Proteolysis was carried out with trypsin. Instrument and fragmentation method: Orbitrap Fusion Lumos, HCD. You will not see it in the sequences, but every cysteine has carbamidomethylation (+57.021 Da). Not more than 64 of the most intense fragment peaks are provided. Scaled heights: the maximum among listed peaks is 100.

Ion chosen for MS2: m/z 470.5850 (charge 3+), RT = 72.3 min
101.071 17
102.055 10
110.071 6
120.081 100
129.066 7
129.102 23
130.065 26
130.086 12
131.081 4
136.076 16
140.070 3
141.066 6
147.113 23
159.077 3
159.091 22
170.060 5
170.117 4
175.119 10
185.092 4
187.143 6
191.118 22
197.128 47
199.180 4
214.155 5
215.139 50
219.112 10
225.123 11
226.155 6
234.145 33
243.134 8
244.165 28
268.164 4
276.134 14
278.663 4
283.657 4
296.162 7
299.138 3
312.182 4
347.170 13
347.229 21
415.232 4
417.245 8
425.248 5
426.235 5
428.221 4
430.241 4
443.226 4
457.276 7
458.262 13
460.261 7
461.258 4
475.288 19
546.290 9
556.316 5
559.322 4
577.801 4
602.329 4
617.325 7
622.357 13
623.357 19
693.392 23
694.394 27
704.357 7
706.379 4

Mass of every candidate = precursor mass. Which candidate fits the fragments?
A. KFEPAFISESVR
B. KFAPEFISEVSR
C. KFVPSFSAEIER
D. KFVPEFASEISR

Candidate C.

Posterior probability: 0.99
Assignments: {"immonium F": 120.08, "y1": 175.12, "immonium E": 102.06, "y4": 546.29, "y3": 417.25, "y6": 704.36, "y5": 617.33, "b5": 559.32}